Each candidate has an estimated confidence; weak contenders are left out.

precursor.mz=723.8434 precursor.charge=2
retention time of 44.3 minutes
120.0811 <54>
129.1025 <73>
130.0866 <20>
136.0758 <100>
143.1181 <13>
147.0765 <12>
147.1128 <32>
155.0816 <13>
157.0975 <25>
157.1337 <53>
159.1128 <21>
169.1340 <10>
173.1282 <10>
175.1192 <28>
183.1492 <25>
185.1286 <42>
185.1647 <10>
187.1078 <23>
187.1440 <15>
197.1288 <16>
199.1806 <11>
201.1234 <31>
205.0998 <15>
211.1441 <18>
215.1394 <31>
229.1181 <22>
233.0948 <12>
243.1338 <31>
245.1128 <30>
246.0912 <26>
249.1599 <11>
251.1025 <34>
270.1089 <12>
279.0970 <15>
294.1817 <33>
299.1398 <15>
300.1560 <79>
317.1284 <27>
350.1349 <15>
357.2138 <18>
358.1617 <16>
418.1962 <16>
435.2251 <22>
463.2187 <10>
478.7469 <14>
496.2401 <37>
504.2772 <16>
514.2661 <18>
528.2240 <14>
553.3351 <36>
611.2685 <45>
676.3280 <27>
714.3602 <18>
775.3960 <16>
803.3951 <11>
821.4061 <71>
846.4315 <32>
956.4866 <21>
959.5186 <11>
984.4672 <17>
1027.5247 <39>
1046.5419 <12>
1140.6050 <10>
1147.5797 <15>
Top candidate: LADYYPIN(+0.98)SDFK - 99%
Elemental formula: C68H95N13O22
Monoisotopic mass: 1445.6715 Da
Precursor error: +0.5 ppm
Matched intensity: 44%
Taxon: Mus musculus
Measured neutral mass: 1445.672 Da
Order taken from the database: L1-A2, P6-I7, S9-D10
Peak identities:
- 120.08: imm F
- 129.10: y1-H2O
- 130.09: y1-NH3
- 136.08: imm Y
- 147.11: y1
- 157.13: a2
- 185.13: b2
- 294.18: y2
- 300.16: b3
- 350.13: int ADY
- 435.23: a4
- 463.22: b4
- 496.24: y4
- 611.27: y5
- 803.40: y7-H2O
- 821.41: y7
- 984.47: y8

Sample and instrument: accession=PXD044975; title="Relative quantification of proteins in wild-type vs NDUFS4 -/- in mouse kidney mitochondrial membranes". The biological source of the sample is Mus musculus. Conditions of this sample: material: kidney mitochondrial membranes; genotype: Ndufs4 knockout (-/-); health: Leigh syndrome model; time: age 4-5 weeks. Proteolysis: trypsin. Acquired on Q Exactive HF with HCD.